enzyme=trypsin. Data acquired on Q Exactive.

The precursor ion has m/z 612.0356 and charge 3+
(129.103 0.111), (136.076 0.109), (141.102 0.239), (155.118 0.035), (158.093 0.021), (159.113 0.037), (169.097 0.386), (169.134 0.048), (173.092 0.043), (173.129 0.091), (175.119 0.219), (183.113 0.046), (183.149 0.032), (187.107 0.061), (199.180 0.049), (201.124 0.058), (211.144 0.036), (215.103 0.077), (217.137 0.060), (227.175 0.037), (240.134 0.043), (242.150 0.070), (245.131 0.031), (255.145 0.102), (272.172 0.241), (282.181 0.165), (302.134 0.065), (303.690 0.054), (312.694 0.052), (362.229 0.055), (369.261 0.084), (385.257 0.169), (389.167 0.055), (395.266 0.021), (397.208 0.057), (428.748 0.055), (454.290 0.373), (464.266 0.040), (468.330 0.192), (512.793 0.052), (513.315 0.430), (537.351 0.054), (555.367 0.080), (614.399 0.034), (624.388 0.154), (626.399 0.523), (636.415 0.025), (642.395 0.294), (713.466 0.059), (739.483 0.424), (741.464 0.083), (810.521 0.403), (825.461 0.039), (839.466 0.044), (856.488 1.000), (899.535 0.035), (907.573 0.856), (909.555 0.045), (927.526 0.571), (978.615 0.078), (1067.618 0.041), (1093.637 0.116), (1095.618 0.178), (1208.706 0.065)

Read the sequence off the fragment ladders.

With a charge of 3+, the precursor at m/z 612.0356 amounts to 1833.085 Da as a neutral molecule.

y series, C-terminal residue first, counted from water plus a proton (19.018):
y1 175.119: +156.101 = R
y2 272.172: +97.053 = P
y3 385.257: +113.085 = L/I
y4 513.315: +128.058 = Q
y5 626.399: +113.084 = L/I
y6 739.483: +113.084 = L/I
y7 810.521: +71.038 = A
y8 907.573: +97.052 = P
y9 978.615: +71.042 = A
y10 1093.637: +115.022 = D
Gap between the last y ion and the whole peptide (MH+): 740.46 = a stretch that the mass alone does not identify

b series read N-terminus first; origin at a proton (1.007):
b ion 369.261: +368.254 = a stretch that the mass alone does not identify
b ion 468.330: +99.069 = V
b ion 555.367: +87.037 = S
b ion 642.395: +87.028 = S
b ion 741.464: +99.069 = V
b ion 856.488: +115.024 = D
b ion 927.526: +71.038 = A
b ion 1095.618: +168.092 = a gap that could be A + P
b ion 1208.706: +113.088 = L/I

Combined: {368.254}VSSVDAPALLQLPR. These steps give only the mass of each gap. Read L as L or I.

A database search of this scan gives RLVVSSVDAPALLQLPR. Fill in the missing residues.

368.254: RLV, 368.254 by calculation
Peptide mass: 1833.084 Da (calculated).

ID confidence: 99%
Peak annotations:
int AP-CO: 141.102
y(1)-NH3: 158.093
int VS-CO: 159.113
int AP: 169.097
y(1): 175.119
int LP-CO: 183.149
int VS: 187.107
int LL-CO: 199.180
int LP: 211.144
int VD: 215.103
int LL: 227.175
int APA: 240.134
int LQ: 242.150
y(2)-NH3: 255.145
y(2): 272.172
int PAL: 282.181
int SVD: 302.134
b(6)-H2O^2+: 312.694
b(7)-H2O^2+: 362.229
b(3): 369.261
y(3): 385.257
int SSVD: 389.167
int PALL: 395.266
b(8)^2+: 428.748
y(8)^2+: 454.290
b(9)^2+: 464.266
b(4): 468.330
b(10)^2+: 512.793
y(4): 513.315
b(5)-H2O: 537.351
b(5): 555.367
a(6): 614.399
b(6)-H2O: 624.388
y(5): 626.399
b(6): 642.395
a(7): 713.466
y(6): 739.483
b(7): 741.464
y(7): 810.521
b(8)-NH3: 839.466
b(8): 856.488
a(9): 899.535
y(8): 907.573
b(9): 927.526
y(9): 978.615
a(11): 1067.618
y(10): 1093.637
b(11): 1095.618
b(12): 1208.706